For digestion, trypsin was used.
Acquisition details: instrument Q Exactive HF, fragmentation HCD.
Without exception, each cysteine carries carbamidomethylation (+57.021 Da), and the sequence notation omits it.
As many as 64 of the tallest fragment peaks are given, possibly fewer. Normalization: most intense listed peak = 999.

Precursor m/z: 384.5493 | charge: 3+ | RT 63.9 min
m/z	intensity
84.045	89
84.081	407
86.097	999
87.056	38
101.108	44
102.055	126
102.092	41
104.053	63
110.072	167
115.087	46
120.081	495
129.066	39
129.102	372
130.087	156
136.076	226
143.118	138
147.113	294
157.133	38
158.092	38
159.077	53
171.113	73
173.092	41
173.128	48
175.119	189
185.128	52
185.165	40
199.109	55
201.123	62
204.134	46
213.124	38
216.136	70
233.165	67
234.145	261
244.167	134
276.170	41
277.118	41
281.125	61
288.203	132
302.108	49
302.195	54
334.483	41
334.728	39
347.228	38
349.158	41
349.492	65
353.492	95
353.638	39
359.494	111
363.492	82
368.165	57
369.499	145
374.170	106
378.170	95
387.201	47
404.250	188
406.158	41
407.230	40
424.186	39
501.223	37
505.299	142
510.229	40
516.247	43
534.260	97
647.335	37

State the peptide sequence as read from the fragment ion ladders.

Neutral precursor mass: 1150.626 Da, from m/z 384.5493 at charge 3+.

Start at 19.018 (water plus a proton) and follow the y series from the C-terminus:
y1 147.113: +128.095 = K
y2 234.145: +87.032 = S
y3 347.228: +113.083 = L/I
y4 404.250: +57.022 = G
y5 505.299: +101.049 = T
Last y ion to MH+: 646.33 = a stretch that the mass alone does not identify

From the N-terminus, the b series, with one proton (1.007) as its origin:
b2 276.170: +275.163 = a gap (could be F + K, in either order)
b4 534.260: +258.090 = a mass that would fit E + E
b5 647.335: +113.075 = L/I

Sequence with mass gaps: <gap 275.163><gap 258.090>LTGLSK. L = Leu or Ile.

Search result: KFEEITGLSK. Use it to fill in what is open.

275.163 = KF (calculated 275.163)
258.090 = EE (calculated 258.085)
Calculated mass 1150.623 Da; observed 1150.626 Da.

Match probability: 99%
Fragment annotation:
mz,ion
86.10,Imm-L/I
120.08,Imm-F
84.08,Imm-K-NH3
129.10,y1-H2O
147.11,y1
234.15,y2
404.25,y4
130.09,y1-NH3
505.30,y5
143.12,internal GL-CO
102.06,Imm-E
534.26,b4
84.05,Imm-E-H2O
171.11,internal GL
216.14,y2-H2O
201.12,internal LS
159.08,internal TG
173.13,internal LS-CO
387.20,b3-H2O
101.11,a1
516.25,b4-H2O
276.17,b2
277.12,internal FE
406.16,internal FEE
347.23,y3
647.34,b5